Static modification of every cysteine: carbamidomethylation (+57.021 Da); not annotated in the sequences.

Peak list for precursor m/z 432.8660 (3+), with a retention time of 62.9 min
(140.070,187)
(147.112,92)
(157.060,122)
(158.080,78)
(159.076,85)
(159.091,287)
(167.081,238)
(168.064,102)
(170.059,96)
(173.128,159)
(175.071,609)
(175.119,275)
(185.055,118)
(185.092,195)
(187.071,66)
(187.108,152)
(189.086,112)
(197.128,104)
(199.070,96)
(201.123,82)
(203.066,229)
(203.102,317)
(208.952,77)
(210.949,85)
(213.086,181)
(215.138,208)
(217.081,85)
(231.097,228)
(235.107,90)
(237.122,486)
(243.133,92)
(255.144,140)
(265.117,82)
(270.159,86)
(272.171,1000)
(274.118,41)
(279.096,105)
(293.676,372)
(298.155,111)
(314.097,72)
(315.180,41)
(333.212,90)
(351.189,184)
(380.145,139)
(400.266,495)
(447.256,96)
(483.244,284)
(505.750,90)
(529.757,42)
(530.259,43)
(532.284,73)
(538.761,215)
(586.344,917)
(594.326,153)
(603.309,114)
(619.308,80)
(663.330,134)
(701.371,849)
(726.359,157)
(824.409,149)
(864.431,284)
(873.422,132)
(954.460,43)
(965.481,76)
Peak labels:
ion	m/z
y1 +R	175.12
y2 +P	272.17
y3 +K	400.27
y4 +W	586.34
y4 2+	293.68
y5 +D	701.37
y5 2+	351.19
y6 +Y	864.43
y7 +T	965.48
y7 2+	483.24
b2 +DS	203.07
y2-NH3	255.14
y8-H2O 2+	538.76
b2-H2O	185.06
b3-H2O	314.10
a2	175.07
SE-CO internal	189.09
SE-H2O internal	199.07
ET-CO internal	203.10
ET-H2O internal	213.09
SE internal	217.08
ET internal	231.10
TY-CO internal	237.12
TY internal	265.12
YD internal	279.10
WK internal	315.18
TYD internal	380.15
immonium W	159.09
Candidates:
* DSETYDWKPR (99%)
Mods: none
Chemical formula: C57H81N15O20
Explained intensity: 68%
Bonds covered: 8 of 9
Observed mass: 1295.576 Da

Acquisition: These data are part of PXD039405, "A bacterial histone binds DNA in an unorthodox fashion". Recorded for this sample: organism: Bdellovibrio bacteriovorus; material: cells; extract: whole cell extract; method: Q Exactive, HCD, 120 min gradient. Proteins were cut into peptides with trypsin. The data were collected using HCD fragmentation.